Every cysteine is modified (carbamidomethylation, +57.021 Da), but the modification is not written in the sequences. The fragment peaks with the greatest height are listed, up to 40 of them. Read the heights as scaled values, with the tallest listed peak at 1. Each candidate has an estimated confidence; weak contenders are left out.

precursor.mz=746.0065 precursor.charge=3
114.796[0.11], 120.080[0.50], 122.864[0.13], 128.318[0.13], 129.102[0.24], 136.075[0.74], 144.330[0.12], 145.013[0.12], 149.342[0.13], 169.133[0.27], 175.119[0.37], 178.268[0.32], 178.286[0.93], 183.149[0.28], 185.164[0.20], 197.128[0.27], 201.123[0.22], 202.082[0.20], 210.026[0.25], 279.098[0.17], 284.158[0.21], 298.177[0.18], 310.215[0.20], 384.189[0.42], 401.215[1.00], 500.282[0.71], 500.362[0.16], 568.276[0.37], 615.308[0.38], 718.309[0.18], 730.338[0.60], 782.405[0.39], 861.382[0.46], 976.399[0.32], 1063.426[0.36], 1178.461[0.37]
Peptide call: SGGSPLSPVIYDSDMDDVPER
Reliability: secure, 99%
Modifications: none | Chemical formula: C94H146N24O37S | Matched intensity: 68% | Source protein: Seizure 6-like protein 2 (SEZ6L2, Q6UXD5) | Species: Homo sapiens
Fragment assignments:
ion	m/z
immonium Y	136.075
internal-PV-CO	169.133
y1	175.119
internal-PV	197.128
internal-LS	201.123
b3	202.082
internal-YD	279.098
internal-SPV	284.158
internal-SPL	298.177
internal-PVI	310.215
y3-NH3	384.189
y3	401.215
y4	500.282
b7-H2O	568.276
y5	615.308
y6	730.338
b9	782.405
y7	861.382
y8	976.399
y9	1063.426
y10	1178.461

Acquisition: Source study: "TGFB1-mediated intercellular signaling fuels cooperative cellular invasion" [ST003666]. The biological source of the sample is Homo sapiens. Recorded for this sample: material: conditioned medium; strain: leader subpopulation. Proteolysis was carried out with trypsin. Fragmentation by HCD; spectra measured on Thermo Orbitrap Fusion Lumos Tribrid.